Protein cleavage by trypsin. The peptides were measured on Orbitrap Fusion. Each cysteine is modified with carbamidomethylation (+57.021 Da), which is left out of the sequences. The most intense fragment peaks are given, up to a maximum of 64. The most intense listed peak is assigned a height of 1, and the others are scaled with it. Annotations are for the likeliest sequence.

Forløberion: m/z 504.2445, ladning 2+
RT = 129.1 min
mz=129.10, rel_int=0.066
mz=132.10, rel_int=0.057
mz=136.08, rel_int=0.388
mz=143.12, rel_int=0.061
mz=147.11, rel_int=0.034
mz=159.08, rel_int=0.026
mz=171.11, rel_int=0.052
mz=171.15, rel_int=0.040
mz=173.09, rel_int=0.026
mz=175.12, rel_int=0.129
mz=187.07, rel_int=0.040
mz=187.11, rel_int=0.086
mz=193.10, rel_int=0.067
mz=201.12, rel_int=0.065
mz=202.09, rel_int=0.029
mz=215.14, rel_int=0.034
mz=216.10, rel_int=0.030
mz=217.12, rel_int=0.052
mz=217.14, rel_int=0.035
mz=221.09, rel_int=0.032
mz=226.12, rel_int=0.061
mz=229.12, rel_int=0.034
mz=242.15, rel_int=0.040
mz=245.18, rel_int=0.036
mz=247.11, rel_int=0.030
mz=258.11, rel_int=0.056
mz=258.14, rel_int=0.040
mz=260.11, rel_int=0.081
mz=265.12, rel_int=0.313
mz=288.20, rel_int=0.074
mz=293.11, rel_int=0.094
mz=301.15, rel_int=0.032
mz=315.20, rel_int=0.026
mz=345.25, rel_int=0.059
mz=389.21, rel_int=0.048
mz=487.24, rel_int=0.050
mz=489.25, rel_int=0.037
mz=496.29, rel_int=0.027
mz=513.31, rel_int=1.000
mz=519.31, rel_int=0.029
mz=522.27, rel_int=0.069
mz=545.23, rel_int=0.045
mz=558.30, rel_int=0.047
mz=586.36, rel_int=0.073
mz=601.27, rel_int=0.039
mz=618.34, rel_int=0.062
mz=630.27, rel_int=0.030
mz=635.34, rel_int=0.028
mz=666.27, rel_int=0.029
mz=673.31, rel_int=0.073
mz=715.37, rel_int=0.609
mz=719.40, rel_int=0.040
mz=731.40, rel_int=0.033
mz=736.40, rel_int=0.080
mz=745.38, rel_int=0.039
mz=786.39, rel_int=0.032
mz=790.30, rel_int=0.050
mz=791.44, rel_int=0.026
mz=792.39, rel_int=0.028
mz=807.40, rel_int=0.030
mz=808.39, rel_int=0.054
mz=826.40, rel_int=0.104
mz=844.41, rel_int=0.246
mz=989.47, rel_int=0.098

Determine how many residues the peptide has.
The peptide is 8 residues long.

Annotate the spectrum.
175.12 is y1 +R; 288.20 is y2 +I; 513.31 is y4 +PQ; 715.37 is y6 +SD; 844.41 is y7 +E; 293.11 is b2 +YE; 826.40 is y7-H2O; 265.12 is a2; 226.12 is int(PQ); 242.15 is int(QI); 136.08 is imm Y

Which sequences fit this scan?
YESDPQIR (secure, 98%)

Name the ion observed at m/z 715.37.
At m/z 715.37: y6, corresponding to the last 6 residues (SDPQIR), charge 1+.

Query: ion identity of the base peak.
m/z 513.31 corresponds to y4, i.e. the last 4 residues (PQIR), charge 1+.